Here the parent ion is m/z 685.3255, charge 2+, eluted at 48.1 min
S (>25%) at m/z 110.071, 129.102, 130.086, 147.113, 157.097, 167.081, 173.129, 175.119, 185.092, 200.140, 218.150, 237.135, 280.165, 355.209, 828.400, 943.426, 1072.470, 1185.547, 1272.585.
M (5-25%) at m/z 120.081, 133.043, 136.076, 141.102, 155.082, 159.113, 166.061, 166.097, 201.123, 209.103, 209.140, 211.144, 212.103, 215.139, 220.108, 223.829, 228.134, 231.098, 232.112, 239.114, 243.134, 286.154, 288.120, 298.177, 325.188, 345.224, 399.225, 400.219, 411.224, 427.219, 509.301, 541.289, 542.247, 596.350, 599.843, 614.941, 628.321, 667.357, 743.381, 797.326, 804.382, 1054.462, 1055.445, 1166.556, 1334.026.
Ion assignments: 147.113 y1+ +K; 218.150 y2+ +A; 355.209 y3+ +H; 541.289 y4+ +W; 628.321 y5+ +S; 828.400 y7+ +AE; 943.426 y8+ +D; 1072.470 y9+ +E; 1185.547 y10+ +I; 1272.585 y11+ +S; 185.092 b2+ +PS; 298.177 b3+ +I; 427.219 b4+ +E; 542.247 b5+ +D; 129.102 y1-H2O+; 130.086 y1-NH3+; 200.140 y2-H2O+; 201.123 y2-NH3+; 1054.462 y9-H2O+; 1055.445 y9-NH3+; 167.081 b2-H2O+; 280.165 b3-H2O+; 157.097 a2+; 399.225 a4+; 209.103 internal HA; 215.139 internal IE-CO; 243.134 internal IE; 288.120 internal AES; 110.071 Imm-H
Proposed peptides:
- PSIEDAESWHAK | high, 99%
Modified residues: none; Calculated mass: 1368.6310 Da; Precursor error: +4.0 ppm; Explained intensity: 66%; Organism: Homo sapiens; Observed mass: 1368.636 Da

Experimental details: The specimen is from Homo sapiens. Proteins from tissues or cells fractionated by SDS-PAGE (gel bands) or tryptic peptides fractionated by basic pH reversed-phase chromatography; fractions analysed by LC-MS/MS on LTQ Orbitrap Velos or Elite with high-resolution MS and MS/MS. Experimental condition: clinical group: histologically normal; time: adult; material: ovary; extract: SDS-PAGE gel protein fractionation; method: gel fractionation, LTQ Orbitrap Elite; fraction: 12. Method used for fragmentation: HCD.